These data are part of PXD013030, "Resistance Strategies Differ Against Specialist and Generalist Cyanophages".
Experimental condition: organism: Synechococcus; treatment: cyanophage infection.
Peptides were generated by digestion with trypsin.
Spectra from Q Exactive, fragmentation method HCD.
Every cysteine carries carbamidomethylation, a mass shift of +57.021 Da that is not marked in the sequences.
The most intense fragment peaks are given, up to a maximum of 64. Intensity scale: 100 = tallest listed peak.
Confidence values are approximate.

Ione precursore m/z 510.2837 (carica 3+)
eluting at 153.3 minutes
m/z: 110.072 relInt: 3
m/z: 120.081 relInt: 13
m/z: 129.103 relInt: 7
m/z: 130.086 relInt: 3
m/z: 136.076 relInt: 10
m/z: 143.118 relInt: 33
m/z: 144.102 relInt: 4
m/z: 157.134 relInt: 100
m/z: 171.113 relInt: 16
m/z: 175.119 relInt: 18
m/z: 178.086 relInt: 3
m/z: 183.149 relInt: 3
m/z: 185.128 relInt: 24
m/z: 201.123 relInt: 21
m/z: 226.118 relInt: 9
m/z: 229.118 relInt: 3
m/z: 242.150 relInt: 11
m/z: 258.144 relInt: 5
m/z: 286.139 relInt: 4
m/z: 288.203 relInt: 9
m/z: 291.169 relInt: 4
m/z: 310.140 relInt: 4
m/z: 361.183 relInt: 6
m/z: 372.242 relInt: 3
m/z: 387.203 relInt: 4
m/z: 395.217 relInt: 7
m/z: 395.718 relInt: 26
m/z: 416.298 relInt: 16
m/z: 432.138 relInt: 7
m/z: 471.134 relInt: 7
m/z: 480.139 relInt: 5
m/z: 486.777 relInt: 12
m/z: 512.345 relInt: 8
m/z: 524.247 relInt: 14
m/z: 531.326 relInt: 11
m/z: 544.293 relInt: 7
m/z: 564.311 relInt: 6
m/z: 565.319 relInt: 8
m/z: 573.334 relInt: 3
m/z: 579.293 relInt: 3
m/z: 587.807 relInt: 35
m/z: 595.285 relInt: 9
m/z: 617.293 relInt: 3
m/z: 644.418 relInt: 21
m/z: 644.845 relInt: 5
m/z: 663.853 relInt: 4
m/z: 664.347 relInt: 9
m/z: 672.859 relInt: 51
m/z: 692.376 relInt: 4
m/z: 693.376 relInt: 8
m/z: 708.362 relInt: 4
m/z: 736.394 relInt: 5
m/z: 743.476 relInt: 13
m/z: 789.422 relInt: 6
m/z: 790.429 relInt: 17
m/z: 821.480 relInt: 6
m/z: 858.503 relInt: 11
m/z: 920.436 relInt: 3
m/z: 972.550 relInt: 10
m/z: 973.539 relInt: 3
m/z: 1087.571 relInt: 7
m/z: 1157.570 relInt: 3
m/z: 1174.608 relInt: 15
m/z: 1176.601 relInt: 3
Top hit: AIGLSDNDVLDKLR - 0.99
PTMs: none | Precursor error: +2.4 ppm | Cleavages seen: 11 of 13 | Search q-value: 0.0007 | Precursor neutral mass: 1527.829 Da
Fragment annotation: 143.118 (IG-CO internal) | 157.134 (a2) | 171.113 (IG internal) | 175.119 (y1) | 185.128 (b2) | 201.123 (LS internal) | 229.118 (LD internal) | 242.150 (b3) | 258.144 (GLS internal) | 288.203 (y2) | 372.242 (y6++) | 416.298 (y3) | 432.138 (SDND internal) | 486.777 (y8++) | 531.326 (y4) | 544.293 (y9++) | 579.293 (y10-NH3++) | 587.807 (y10++) | 663.853 (y12-H2O++) | 664.347 (y12-NH3++) | 672.859 (y12++) | 743.476 (y6) | 858.503 (y7) | 972.550 (y8) | 1087.571 (y9) | 1157.570 (y10-NH3) | 1174.608 (y10)